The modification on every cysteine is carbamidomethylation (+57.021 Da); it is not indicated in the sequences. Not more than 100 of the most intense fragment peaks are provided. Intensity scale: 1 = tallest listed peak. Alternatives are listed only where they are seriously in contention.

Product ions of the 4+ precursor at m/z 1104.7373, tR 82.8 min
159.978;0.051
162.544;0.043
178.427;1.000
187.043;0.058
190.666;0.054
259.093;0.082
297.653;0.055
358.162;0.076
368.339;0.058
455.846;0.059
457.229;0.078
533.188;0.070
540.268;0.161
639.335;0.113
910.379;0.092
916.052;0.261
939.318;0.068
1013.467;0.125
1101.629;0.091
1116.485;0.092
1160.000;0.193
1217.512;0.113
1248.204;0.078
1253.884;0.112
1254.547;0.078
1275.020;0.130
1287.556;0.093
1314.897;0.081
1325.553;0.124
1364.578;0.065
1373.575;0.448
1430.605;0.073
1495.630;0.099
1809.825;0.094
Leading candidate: EEVVTVGNSVNEGLNQPTDDSCFDPYTVSHYAVGDEWER[Deamidated] (30%)
Precursor neutral mass: 4414.920 Da
Annotation:
- 259.093: b2
- 358.162: b3
- 457.229: b4
- 540.268: b5-H2O
- 639.335: b6-H2O
- 1116.485: y18 2+
- 1160.000: y19 2+
- 1217.512: y20 2+
- 1253.884: y33 3+
- 1275.020: y21 2+
- 1325.553: y22 2+
- 1809.825: y15

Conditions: In terms of species, the sample is from Homo sapiens. Experimental condition: material: synovial fluid, immunoprecipitated; clinical group: rheumatoid arthritis. Proteins were proteolysed with trypsin. Recorded with HCD fragmentation (instrument: Orbitrap Fusion Lumos).